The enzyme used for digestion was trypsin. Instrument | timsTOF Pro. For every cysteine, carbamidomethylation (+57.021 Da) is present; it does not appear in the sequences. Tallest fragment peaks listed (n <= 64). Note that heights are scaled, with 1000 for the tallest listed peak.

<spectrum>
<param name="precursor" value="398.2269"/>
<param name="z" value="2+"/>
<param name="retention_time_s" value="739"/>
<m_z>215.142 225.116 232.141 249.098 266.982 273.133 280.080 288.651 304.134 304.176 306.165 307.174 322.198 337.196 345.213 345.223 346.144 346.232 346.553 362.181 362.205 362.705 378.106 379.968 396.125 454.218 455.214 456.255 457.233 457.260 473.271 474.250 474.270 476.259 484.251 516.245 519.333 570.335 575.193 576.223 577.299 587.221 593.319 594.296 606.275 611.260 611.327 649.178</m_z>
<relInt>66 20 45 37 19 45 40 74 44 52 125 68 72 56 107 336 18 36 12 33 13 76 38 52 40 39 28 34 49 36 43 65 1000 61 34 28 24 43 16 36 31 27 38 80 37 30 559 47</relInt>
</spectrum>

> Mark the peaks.
- 232.141: y2
- 345.223: y3
- 474.270: y4
- 611.327: y5
- 306.165: y5++
- 362.705: y6++
- 456.255: y4-H2O
- 457.233: y4-NH3
- 593.319: y5-H2O
- 594.296: y5-NH3
- 304.176: b3-H2O

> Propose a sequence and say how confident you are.
ALHELGR
Chance of being right: 0.99

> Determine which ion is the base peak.
The peak at m/z 474.270 is assigned to y4, which represents the last 4 residues (ELGR), charge 1+.

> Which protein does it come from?
DNA-binding transcriptional regulator NtrC (ntrC, A0A0H3C8A1), residues 184 to 190.